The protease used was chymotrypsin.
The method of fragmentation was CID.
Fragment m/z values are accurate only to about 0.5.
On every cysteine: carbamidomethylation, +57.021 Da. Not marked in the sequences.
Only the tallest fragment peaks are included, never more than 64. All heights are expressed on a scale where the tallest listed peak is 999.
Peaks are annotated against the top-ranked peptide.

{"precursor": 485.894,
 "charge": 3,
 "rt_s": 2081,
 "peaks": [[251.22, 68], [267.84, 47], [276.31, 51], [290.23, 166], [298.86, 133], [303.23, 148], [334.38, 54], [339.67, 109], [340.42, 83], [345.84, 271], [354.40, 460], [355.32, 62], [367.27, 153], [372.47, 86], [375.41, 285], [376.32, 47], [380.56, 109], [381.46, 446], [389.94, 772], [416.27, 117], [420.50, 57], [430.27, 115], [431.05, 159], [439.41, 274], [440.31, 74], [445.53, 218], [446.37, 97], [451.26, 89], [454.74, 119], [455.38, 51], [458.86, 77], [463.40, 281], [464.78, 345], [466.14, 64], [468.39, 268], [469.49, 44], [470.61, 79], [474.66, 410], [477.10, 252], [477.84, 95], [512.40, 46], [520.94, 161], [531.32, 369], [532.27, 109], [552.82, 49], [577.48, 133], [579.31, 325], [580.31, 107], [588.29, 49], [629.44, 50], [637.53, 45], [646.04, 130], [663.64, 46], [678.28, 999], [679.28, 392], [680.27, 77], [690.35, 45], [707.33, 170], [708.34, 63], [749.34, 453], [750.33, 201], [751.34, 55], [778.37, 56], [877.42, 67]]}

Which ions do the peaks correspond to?
y2 +HF: 303.23
y3 +I: 416.27
y4 +D: 531.32
y5 +M[Oxidation]: 678.28
y5(2+): 339.67
y6 +A: 749.34
y6(2+): 375.41
y7 +Q: 877.42
y7(2+): 439.41
b2 +IH: 251.22
b4 +EA: 451.26
b5 +Q: 579.31
b5(2+): 290.23
b6 +Q: 707.33
b6(2+): 354.40
b7 +A: 778.37
b7(2+): 389.94
b8(2+) +M[Oxidation]: 463.40
b9(2+) +D: 520.94
b10(2+) +I: 577.48
b11(2+) +H: 646.04
b6-NH3: 690.35
y4 13C: 532.27
b5 13C: 580.31
y5 13C: 679.28
b6 13C: 708.34
y6 13C: 750.33

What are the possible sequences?
IHEAQQAM[Oxidation]DIHF (very strong, 99%)

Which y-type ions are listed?
y2, y3, y4, y5, y6 and y7.

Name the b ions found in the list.
b2, b4, b5, b6, b7, b8, b9, b10 and b11.

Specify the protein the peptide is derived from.
Clusterin (CLU, P10909), residues 251 to 262.